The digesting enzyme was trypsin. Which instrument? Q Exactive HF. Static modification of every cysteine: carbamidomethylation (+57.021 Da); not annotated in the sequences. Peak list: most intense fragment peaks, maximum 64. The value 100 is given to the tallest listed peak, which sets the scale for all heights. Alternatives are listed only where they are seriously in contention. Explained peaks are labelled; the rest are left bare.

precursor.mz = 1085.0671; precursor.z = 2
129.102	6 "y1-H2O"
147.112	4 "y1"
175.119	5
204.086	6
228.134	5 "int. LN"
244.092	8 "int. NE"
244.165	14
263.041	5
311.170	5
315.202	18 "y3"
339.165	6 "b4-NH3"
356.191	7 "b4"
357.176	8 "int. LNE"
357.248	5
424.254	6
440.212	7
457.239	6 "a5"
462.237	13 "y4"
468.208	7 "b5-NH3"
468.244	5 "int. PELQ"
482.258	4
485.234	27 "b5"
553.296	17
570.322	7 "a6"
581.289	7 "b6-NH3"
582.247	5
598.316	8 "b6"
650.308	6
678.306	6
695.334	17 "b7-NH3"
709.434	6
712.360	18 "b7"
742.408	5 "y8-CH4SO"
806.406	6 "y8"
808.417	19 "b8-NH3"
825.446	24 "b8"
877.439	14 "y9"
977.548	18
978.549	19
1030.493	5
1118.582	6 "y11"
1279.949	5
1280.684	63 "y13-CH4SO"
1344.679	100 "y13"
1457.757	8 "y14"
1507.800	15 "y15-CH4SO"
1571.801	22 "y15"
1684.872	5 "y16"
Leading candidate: AGLNEINLPELQAGSSIM(ox)PAK (0.99)
Precursor error: +2.3 ppm
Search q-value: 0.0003
Residues the ladder does not order: A1-N4, P9-E10, L11-Q12, G14-I17, P19-A20